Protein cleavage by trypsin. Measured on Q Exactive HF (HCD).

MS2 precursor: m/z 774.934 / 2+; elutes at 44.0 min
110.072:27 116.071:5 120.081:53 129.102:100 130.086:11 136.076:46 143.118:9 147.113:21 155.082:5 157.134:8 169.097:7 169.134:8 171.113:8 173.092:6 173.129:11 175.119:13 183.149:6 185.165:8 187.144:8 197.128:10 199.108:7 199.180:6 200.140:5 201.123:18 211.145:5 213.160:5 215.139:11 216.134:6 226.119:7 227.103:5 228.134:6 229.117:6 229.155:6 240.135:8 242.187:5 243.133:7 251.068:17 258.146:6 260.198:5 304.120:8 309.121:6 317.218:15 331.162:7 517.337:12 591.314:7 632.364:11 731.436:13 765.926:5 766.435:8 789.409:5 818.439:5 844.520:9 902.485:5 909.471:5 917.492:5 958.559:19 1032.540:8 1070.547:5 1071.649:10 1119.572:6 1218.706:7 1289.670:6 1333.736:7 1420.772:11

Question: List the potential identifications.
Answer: KSDFLNLVDSIGLK
Probability correct: 0.99

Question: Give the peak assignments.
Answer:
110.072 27 none
116.071 5 none
120.081 53 imm F
129.102 100 y1-H2O+
130.086 11 y1-NH3+
136.076 46 none
143.118 9 none
147.113 21 y1+
155.082 5 none
157.134 8 none
169.097 7 none
169.134 8 none
171.113 8 none
173.092 6 none
173.129 11 none
175.119 13 none
183.149 6 none
185.165 8 none
187.144 8 none
197.128 10 none
199.108 7 b2-NH3+
199.180 6 none
200.140 5 none
201.123 18 none
211.145 5 none
213.160 5 none
215.139 11 none
216.134 6 b2+
226.119 7 none
227.103 5 none
228.134 6 none
229.117 6 none
229.155 6 none
240.135 8 internal SIG-H2O
242.187 5 y2-H2O+
243.133 7 none
251.068 17 none
258.146 6 internal SIG
260.198 5 y2+
304.120 8 none
309.121 6 none
317.218 15 y3+
331.162 7 b3+
517.337 12 y5+
591.314 7 b5+
632.364 11 y6+
731.436 13 y7+
765.926 5 prec-H2O++
766.435 8 prec-NH3++
789.409 5 none
818.439 5 b7+
844.520 9 y8+
902.485 5 none
909.471 5 none
917.492 5 none
958.559 19 y9+
1032.540 8 b9+
1070.547 5 none
1071.649 10 y10+
1119.572 6 b10+
1218.706 7 y11+
1289.670 6 b12+
1333.736 7 y12+
1420.772 11 y13+

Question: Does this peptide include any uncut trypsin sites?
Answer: 1 (after K1).